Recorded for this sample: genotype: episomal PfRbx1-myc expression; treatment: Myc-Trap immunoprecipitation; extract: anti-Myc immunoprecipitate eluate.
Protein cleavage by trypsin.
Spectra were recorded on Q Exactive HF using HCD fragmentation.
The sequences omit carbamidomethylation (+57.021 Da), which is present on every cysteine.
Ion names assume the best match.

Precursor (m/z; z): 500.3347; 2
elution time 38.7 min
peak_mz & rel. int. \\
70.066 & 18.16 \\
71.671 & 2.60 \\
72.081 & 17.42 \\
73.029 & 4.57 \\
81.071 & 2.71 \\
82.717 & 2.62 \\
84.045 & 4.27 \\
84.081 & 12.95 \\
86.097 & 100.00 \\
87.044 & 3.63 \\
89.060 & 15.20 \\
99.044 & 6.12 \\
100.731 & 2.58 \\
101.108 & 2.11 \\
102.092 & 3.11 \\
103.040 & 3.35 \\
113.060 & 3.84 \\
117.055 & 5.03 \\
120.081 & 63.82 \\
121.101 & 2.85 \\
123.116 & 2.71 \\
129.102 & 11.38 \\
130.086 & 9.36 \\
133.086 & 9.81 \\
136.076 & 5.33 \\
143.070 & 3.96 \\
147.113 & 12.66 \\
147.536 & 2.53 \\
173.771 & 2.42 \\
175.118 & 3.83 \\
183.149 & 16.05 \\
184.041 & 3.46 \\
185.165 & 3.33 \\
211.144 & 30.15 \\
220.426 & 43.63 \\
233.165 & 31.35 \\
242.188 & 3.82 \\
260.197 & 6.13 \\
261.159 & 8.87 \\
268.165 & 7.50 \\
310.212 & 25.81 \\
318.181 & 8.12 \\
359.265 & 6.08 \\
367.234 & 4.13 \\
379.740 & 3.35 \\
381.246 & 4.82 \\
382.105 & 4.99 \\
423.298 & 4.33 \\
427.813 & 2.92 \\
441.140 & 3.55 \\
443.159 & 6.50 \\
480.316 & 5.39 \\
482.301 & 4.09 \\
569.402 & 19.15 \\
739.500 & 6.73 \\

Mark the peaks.
147.113 is y1; 260.197 is y2; 359.265 is y3; 569.402 is y5; 739.500 is y7; 261.159 is b2; 318.181 is b3; 129.102 is y1-H2O; 130.086 is y1-NH3; 242.188 is y2-H2O; 233.165 is a2; 183.149 is int. IP-CO; 211.144 is int. IP; 268.165 is int. GIP; 310.212 is int. PIV; 423.298 is int. IPIV; 70.066 is imm. P; 72.081 is imm. V; 84.081 is imm. K-NH3; 86.097 is imm. L/I; 101.108 is imm. K; 120.081 is imm. F

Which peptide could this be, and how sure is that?
  LFGIPIVIK: almost certain, 99%